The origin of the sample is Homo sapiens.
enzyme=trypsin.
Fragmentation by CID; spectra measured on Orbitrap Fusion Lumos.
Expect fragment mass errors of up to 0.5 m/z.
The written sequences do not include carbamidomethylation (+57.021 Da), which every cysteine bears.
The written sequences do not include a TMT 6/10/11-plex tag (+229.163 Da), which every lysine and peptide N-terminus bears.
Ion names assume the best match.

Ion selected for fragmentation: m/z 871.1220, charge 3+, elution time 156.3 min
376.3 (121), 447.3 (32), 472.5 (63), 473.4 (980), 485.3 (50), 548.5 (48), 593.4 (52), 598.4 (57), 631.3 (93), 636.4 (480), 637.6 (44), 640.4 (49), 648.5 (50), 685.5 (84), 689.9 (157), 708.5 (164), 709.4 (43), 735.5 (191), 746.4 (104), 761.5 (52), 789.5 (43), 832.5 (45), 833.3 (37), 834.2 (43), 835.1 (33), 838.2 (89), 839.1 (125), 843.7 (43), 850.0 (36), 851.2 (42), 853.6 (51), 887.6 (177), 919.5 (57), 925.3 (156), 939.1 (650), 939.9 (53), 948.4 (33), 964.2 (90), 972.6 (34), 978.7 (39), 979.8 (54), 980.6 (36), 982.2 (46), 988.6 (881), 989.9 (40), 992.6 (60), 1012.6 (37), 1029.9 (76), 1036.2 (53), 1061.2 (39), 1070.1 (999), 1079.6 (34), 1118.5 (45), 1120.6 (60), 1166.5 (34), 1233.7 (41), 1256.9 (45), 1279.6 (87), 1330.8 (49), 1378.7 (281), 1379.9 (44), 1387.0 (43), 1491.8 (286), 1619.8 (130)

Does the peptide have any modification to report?
No modifications to list.

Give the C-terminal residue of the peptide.
Lysine [K].

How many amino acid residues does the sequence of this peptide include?
A total of 18 residues.

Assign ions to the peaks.
376.3 -> y1 +K; 473.4 -> y2 +P; 636.4 -> y3 +Y; 735.5 -> y4 +V; 992.6 -> y6 +QE; 1120.6 -> y7 +Q; 1233.7 -> y8 +I; 593.4 -> b3 +ESF; 708.5 -> b4 +D; 919.5 -> b6 +PN; 1079.6 -> b7 +C; 1166.5 -> b8 +S; 1279.6 -> b9 +L; 640.4 -> b9 2+; 1378.7 -> b10 +V; 689.9 -> b10 2+; 1491.8 -> b11 +I; 746.4 -> b11 2+; 1619.8 -> b12 +Q; 939.1 -> b14 2+ +QE; 988.6 -> b15 2+ +V; 1070.1 -> b16 2+ +Y; 838.2 -> y12-H2O 2+; 631.3 -> b9-H2O 2+; 1061.2 -> b16-H2O 2+; 637.6 -> y3 isotope; 709.4 -> b4 isotope; 1379.9 -> b10 isotope

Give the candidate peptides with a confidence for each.
ESFDPNCSLVIQQEVYPK
Conf.: 0.99
Lower-ranked matches: -

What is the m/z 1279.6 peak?
What appears at m/z 1279.6 is b9, namely the first 9 residues (ESFDPNCSL), charge 1+.